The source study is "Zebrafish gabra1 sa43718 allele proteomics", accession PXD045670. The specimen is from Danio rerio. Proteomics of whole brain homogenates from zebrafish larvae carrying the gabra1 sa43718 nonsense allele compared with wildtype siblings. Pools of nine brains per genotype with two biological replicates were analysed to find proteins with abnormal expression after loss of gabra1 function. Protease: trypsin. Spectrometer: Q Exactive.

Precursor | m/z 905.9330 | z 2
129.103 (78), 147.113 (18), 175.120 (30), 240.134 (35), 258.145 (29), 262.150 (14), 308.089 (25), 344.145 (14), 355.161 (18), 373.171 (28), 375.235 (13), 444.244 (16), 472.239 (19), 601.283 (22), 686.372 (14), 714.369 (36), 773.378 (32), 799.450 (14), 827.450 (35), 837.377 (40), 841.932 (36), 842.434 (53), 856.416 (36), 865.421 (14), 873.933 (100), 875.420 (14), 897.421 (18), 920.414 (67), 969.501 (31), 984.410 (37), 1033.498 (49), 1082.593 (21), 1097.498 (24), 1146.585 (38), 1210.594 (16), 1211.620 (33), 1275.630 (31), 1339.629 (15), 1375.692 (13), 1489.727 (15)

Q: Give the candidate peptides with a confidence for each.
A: KEDVELIM(+15.99)GEM(+15.99)EISR
Conf.: confident

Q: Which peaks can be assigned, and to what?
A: 175.120 y1+, 262.150 y2+, 375.235 y3+, 837.377 y7+, 984.410 y8+, 1097.498 y9+, 1210.594 y10+, 1339.629 y11+, 258.145 b2+, 373.171 b3+, 472.239 b4+, 601.283 b5+, 714.369 b6+, 827.450 b7+, 773.378 y7-CH4SO+, 920.414 y8-CH4SO+, 1033.498 y9-CH4SO+, 1146.585 y10-CH4SO+, 1275.630 y11-CH4SO+, 1489.727 y13-CH4SO+, 240.134 b2-H2O+, 355.161 b3-H2O+, 444.244 a4+, 686.372 a6+, 873.933 p-CH4SO++, 897.421 p-NH3++, 344.145 EDV internal

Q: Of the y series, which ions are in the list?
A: y1, y2, y3, y7, y8, y9, y10 and y11.

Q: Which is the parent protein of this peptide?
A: Huntingtin-interacting protein K (hypk, B1WB51), residues 84 to 98.

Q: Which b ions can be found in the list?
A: b2, b3, b4, b5, b6 and b7.

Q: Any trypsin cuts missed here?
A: Cleavage was missed after K1, for a total of 1.